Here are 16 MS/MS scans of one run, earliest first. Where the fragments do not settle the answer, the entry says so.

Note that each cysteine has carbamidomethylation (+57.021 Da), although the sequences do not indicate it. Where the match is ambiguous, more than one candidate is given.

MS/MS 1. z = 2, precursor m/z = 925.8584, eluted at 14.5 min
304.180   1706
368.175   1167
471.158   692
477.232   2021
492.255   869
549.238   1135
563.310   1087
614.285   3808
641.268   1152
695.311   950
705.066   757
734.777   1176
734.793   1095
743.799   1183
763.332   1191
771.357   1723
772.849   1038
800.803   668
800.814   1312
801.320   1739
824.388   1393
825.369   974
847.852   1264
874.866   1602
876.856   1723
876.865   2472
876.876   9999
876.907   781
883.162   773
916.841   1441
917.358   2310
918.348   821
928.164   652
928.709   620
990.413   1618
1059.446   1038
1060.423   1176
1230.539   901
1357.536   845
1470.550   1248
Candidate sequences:
* SYDQSLS(ph)DSSSHSQDK 0.65
* SYDQS(ph)LSDSSSHSQDK 0.20
The fragments leave the site open.
Interpreted peaks (first sequence):
- 477.232: y4
- 614.285: y5
- 734.777: y13-NH3++
- 763.332: b7-H3PO4
- 800.814: y14++
- 801.320: y14++ 13C
- 876.865: precursor-H3PO4++
- 916.841: precursor-H2O++
- 917.358: precursor-NH3++
- 990.413: y9
- 1059.446: y10-H3PO4
- 1357.536: y12

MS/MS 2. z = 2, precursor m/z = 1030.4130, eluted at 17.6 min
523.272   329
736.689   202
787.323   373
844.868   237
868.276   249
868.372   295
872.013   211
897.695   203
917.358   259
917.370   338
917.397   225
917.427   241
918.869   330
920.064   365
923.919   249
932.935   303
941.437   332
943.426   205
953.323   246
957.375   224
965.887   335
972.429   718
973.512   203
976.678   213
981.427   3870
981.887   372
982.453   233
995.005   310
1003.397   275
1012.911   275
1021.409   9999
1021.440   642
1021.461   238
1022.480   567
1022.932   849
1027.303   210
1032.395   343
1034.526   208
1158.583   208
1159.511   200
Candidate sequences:
* EPSAYQSSTRS(ph)PS(ph)PYSR 0.15
* EPSAYQSSTRS(ph)PSPY(ph)SR 0.05
* EPSAYQSSTRSPS(ph)PY(ph)SR 0.05
* EPSAYQSSTRS(ph)PSPYS(ph)R 0.05
The fragments leave the site open.
Interpreted peaks (first sequence):
- 868.372: y15-H3PO4++
- 917.358: y15++
- 953.323: y7
- 957.375: y16-NH3++
- 965.887: y16++
- 981.427: precursor-H3PO4++
- 1021.409: precursor-H2O++

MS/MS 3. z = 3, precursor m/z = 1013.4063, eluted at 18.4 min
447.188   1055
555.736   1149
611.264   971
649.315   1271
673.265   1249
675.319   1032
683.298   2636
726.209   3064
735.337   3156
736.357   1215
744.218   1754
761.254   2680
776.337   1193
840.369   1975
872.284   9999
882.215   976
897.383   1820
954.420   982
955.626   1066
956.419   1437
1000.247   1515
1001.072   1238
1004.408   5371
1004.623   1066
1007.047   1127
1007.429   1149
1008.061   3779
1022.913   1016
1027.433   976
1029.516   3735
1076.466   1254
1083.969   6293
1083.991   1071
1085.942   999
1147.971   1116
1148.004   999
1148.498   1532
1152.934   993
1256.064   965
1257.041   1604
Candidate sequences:
* (pyro)-QSSY(ph)SQQPYNNQGQQQNMESSGSQGGR 0.60
Interpreted peaks:
- 683.298: y13++
- 726.209: b6-H2O
- 735.337: y8
- 744.218: b6
- 872.284: b7
- 1083.969: y20++
- 1148.004: y21++
- 1148.498: y21++ 13C

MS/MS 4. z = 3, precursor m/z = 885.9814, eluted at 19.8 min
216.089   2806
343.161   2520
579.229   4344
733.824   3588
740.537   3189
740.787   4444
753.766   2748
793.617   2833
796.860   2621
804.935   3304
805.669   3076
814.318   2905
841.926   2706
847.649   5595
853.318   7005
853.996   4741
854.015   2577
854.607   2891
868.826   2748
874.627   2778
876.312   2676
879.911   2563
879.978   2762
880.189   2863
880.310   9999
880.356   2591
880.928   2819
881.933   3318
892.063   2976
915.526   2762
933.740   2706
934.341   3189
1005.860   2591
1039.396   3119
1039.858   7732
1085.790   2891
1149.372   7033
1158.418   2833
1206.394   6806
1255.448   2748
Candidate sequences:
* IMSCS(ph)PDTQCSRDHS(ph)MEDPDK 0.15
* IMSCSPDTQCS(ph)RDHS(ph)MEDPDK 0.10
* IMSCS(ph)PDTQCS(ph)RDHSMEDPDK 0.05
* IMS(ph)CS(ph)PDTQCSRDHSMEDPDK 0.05
The fragments leave the site open.
Interpreted peaks (first sequence):
- 853.318: precursor-H3PO4+++
- 879.978: precursor-H2O+++
- 880.310: precursor-NH3+++
- 1149.372: b18++
- 1206.394: y19++

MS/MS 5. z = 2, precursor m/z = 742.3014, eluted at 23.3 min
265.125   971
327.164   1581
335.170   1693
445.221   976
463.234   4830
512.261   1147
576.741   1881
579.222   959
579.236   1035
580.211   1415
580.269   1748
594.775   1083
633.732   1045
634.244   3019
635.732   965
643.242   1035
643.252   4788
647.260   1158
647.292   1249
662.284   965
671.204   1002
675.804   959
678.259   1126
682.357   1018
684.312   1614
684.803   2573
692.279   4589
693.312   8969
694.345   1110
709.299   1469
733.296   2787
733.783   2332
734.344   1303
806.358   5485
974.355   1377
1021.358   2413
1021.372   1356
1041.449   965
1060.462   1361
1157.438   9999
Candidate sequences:
* TPQPSS(ph)PMDQMGK 0.75
* TPQPS(ph)SPMDQMGK 0.25
The fragments leave the site open.
Interpreted peaks (first sequence):
- 327.164: b3
- 335.170: y3
- 445.221: y4-H2O
- 463.234: y4
- 579.222: y10++
- 580.269: b6-H3PO4
- 634.244: y11-H2O++
- 643.252: y11++
- 678.259: b6
- 692.279: y6-NH3
- 693.312: precursor-H3PO4++
- 709.299: y6
- 733.296: precursor-H2O++
- 733.783: precursor-NH3++
- 806.358: y7
- 1021.372: b9
- 1157.438: y10

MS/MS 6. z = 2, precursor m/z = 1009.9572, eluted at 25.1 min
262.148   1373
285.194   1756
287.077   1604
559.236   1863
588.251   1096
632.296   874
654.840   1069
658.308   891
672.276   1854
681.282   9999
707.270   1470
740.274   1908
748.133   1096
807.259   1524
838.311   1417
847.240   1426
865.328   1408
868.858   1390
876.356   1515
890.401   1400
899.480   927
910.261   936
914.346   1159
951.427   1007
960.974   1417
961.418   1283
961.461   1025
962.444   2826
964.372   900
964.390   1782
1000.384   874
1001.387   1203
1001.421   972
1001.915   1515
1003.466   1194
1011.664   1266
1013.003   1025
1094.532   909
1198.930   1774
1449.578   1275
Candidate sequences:
* LQGTTIREEDEY(ph)SELR 0.50
* LQGTTIREEDEYS(ph)ELR 0.05
The fragments leave the site open.
Interpreted peaks (first sequence):
- 876.356: y6
- 899.480: b8
- 960.974: precursor-H3PO4++

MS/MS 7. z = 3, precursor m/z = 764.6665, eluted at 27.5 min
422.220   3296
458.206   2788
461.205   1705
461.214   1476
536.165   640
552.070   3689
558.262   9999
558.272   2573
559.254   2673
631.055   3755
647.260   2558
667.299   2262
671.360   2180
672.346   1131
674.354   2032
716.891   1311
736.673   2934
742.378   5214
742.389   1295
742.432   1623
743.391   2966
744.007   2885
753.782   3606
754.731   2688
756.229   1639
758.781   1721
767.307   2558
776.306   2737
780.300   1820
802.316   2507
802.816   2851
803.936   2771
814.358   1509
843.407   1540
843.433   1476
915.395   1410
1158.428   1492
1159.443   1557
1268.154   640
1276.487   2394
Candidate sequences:
* TPQQEETTY(ph)YQTALPGNDR 0.70
* TPQQEETTYY(ph)QTALPGNDR 0.15
The fragments leave the site open.
Interpreted peaks (first sequence):
- 422.220: y8++
- 461.214: y4
- 558.262: y5
- 671.360: y6
- 742.389: y7
- 814.358: b7
- 843.433: y8
- 915.395: b8
- 1158.428: b9

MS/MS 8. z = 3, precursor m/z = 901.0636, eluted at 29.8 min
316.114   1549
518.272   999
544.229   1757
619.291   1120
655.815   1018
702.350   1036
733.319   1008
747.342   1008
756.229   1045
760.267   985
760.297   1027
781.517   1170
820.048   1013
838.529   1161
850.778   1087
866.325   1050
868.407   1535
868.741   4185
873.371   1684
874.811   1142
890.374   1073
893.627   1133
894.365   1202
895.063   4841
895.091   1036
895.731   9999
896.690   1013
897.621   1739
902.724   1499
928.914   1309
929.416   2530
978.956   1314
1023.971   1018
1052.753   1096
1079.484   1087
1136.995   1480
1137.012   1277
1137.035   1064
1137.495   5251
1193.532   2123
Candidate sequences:
* EDALDDSVSSSSVHAS(ph)PLASS(ph)PVRK 0.20
* EDALDDSVSSSSVHASPLAS(ph)S(ph)PVRK 0.05
* EDALDDSVSSSSVHAS(ph)PLAS(ph)SPVRK 0.05
* EDALDDSVSSSS(ph)VHASPLASS(ph)PVRK 0.05
The fragments leave the site open.
Interpreted peaks (first sequence):
- 316.114: b3
- 544.229: b5
- 868.407: precursor-H3PO4+++
- 868.741: precursor-H3PO4+++ 13C
- 895.063: precursor-H2O+++
- 928.914: y17++
- 929.416: y17++ 13C
- 1079.484: y20++
- 1136.995: y21++
- 1193.532: y22++

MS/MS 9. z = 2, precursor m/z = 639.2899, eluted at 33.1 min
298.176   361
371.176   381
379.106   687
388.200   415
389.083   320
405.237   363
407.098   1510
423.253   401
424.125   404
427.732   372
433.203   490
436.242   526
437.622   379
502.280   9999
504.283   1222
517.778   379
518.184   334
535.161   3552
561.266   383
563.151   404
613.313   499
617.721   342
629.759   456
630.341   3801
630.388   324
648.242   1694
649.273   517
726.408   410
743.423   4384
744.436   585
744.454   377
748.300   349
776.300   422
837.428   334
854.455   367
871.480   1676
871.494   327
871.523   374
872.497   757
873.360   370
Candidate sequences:
* Y(ph)YQLQPMVR 0.90
* YY(ph)QLQPMVR 0.10
The fragments leave the site open.
Interpreted peaks (first sequence):
- 379.106: a2
- 388.200: y3-NH3
- 389.083: b2-H2O
- 407.098: b2
- 427.732: y7-NH3++
- 436.242: y7++
- 502.280: y4
- 517.778: y8++
- 535.161: b3
- 613.313: y5-NH3
- 630.341: y5
- 648.242: b4
- 726.408: y6-NH3
- 743.423: y6
- 776.300: b5
- 854.455: y7-NH3
- 871.480: y7
- 873.360: b6

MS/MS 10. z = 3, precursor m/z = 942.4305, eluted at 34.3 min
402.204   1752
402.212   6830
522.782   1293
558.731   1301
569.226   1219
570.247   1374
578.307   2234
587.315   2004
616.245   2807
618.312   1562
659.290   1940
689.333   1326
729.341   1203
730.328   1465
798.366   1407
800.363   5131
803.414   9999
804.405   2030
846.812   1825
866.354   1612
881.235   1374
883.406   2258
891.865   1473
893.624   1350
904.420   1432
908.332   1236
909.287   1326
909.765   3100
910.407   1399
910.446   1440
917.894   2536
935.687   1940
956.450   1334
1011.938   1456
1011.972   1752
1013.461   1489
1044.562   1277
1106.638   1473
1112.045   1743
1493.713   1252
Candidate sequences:
* EVEEELATSGGQS(ph)PTGEQIPQFQQR 0.55
* EVEEELATSGGQSPT(ph)GEQIPQFQQR 0.30
The fragments leave the site open.
Interpreted peaks (first sequence):
- 402.212: y6++
- 522.782: y8++
- 578.307: y4
- 587.315: y9++
- 616.245: b5
- 689.333: y5-NH3
- 729.341: b6
- 798.366: y13++
- 800.363: b7
- 803.414: y6
- 883.406: b8-H2O
- 909.765: precursor-H3PO4+++
- 910.407: y16-H2O++
- 1013.461: y18++
- 1044.562: y8

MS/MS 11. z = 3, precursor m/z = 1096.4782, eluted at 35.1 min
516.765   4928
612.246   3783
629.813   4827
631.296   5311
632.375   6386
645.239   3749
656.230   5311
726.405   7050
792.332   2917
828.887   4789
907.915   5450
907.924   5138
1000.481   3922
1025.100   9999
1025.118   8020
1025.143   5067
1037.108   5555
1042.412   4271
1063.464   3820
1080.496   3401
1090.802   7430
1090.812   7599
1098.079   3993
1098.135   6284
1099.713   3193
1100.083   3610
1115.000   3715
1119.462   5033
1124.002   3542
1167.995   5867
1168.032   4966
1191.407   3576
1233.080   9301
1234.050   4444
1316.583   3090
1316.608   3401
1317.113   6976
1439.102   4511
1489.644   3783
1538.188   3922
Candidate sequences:
* VDPTY(ph)GLESSCIAGTGPDEPEKLEGAEEEK 0.55
Interpreted peaks:
- 516.765: y9++
- 612.246: int(PTY(ph)GL)
- 629.813: y11++
- 656.230: b5
- 828.887: y15++
- 907.915: y17++
- 1025.118: y28+++
- 1042.412: b9
- 1063.464: y29+++
- 1090.802: precursor-NH3+++
- 1115.000: y21-NH3++
- 1316.608: y25++
- 1317.113: y25++ 13C

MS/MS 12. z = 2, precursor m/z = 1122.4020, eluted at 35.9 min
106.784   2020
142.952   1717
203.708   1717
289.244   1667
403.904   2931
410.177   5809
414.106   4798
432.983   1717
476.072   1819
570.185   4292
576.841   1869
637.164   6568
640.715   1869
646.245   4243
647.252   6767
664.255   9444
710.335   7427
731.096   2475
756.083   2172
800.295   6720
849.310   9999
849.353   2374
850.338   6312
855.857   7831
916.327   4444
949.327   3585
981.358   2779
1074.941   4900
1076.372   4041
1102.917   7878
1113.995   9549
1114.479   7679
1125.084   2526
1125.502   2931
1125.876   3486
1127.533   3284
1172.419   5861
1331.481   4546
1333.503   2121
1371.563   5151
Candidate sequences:
* SM(ox)GYDDLDYGMMSDY(ph)GTAR 0.85
Interpreted peaks:
- 570.185: b5
- 647.252: y5
- 849.310: y7
- 1076.372: b9
- 1331.481: y11

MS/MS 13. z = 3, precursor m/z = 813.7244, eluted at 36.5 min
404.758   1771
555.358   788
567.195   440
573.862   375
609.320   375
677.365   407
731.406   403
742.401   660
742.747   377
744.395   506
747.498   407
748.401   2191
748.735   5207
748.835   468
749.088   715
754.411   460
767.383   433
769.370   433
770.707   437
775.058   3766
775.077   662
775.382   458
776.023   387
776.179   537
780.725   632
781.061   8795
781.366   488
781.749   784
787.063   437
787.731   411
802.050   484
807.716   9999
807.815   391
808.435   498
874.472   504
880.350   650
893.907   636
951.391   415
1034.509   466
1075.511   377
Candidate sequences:
* ENS(ph)REALAEAALES(ph)PRPALVR 0.90
Interpreted peaks:
- 404.758: y7++
- 555.358: y5
- 609.320: y10++
- 731.406: y14-H3PO4++
- 781.061: precursor-H3PO4+++
- 807.716: precursor-H2O+++
- 880.350: b7
- 893.907: b16-H3PO4++
- 951.391: b8

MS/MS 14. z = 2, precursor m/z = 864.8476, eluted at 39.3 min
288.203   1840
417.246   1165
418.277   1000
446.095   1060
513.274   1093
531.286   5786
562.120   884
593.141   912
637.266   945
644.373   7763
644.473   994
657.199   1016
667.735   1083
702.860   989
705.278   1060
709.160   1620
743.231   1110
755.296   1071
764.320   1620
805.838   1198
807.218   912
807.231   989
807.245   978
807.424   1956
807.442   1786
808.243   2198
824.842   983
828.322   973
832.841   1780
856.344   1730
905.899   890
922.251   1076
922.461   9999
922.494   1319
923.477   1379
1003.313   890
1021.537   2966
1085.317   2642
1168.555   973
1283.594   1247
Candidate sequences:
* SDY(ph)DM(ox)VDYLNELR 0.90
* S(ph)DYDM(ox)VDYLNELR 0.05
The fragments leave the site open.
Interpreted peaks (first sequence):
- 288.203: y2
- 417.246: y3
- 446.095: b3
- 513.274: y4-H2O
- 531.286: y4
- 644.373: y5
- 743.231: b6-CH4SO
- 755.296: y11-NH3++
- 807.231: b6
- 807.442: y6
- 832.841: precursor-CH4SO++
- 856.344: precursor-NH3++
- 922.251: b7
- 922.461: y7
- 1021.537: y8
- 1085.317: b8
- 1168.555: y9
- 1283.594: y10

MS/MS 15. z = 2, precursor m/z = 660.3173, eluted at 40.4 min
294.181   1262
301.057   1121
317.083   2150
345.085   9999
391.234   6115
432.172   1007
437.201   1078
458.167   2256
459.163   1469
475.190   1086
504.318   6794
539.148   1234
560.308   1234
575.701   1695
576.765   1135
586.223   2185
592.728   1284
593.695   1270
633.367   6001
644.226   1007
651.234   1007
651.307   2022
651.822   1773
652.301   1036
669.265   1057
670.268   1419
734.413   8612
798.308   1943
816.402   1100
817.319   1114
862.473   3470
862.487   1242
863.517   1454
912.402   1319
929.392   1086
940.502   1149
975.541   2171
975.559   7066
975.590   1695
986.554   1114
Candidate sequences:
* TY(ph)IQTELPFK 0.99
Interpreted peaks:
- 294.181: y2
- 345.085: b2
- 391.234: y3
- 458.167: b3
- 504.318: y4
- 586.223: b4
- 633.367: y5
- 651.307: precursor-H2O++
- 669.265: b5-H2O
- 734.413: y6
- 798.308: b6-H2O
- 862.473: y7
- 929.392: b7
- 975.559: y8

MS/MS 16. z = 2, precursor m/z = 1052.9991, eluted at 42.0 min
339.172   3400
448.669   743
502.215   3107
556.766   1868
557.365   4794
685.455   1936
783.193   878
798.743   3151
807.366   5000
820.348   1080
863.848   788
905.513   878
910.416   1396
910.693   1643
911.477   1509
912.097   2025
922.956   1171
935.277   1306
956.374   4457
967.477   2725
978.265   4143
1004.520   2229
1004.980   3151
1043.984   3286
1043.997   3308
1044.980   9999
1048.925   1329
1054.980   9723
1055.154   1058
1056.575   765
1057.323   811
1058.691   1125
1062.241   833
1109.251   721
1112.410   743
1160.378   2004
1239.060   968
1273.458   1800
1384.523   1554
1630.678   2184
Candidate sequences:
* DGIDDESY(ph)GQIFKPIISK 0.80
* DGIDDES(ph)YGQIFKPIISK 0.10
The fragments leave the site open.
Interpreted peaks (first sequence):
- 557.365: y5
- 685.455: y6
- 910.416: y15++
- 1043.984: precursor-H2O++
- 1160.378: b10
- 1273.458: b11

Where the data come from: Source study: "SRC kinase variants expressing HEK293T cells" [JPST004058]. Sample organism: Homo sapiens. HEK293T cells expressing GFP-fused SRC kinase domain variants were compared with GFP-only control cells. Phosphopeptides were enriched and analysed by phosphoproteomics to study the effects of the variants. Proteolysis: trypsin.